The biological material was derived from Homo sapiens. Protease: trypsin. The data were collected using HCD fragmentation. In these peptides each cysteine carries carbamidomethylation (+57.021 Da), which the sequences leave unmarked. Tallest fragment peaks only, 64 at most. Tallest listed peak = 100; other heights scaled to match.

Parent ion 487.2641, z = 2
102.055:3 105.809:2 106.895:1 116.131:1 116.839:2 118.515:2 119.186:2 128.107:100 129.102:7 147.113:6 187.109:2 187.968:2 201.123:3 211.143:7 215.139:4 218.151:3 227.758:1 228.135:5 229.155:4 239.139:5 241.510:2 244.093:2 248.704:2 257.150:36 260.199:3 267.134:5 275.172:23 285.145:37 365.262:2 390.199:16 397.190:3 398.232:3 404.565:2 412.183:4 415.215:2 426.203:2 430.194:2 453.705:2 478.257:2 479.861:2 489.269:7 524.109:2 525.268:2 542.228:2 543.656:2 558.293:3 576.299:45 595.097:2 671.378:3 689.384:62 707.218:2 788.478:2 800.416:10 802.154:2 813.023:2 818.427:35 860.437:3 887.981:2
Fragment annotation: 147.113 -> y1 +K; 218.151 -> y2 +A; 275.172 -> y3 +G; 390.199 -> y4 +D; 489.269 -> y5 +V; 576.299 -> y6 +S; 689.384 -> y7 +L; 818.427 -> y8 +E; 285.145 -> b2 +(ac)-LE; 398.232 -> b3 +L; 129.102 -> y1-H2O; 201.123 -> y2-NH3; 558.293 -> y6-H2O; 671.378 -> y7-H2O; 800.416 -> y8-H2O; 267.134 -> b2-H2O; 128.107 -> a1; 257.150 -> a2; 478.257 -> precursor-H2O²⁺; 187.109 -> int. SV; 244.093 -> int. DGA; 102.055 -> immonium E
Peptide call: (ac)-LELSVDGAK 0.99
Modified residues: acetylation on the N-terminus
Calculated monoisotopic mass: 972.5128 Da
Precursor error: +0.9 ppm
Share of listed intensity explained: 83%
Bonds covered: 8 of 8
Measured neutral mass: 972.514 Da
Residues the ladder does not order: none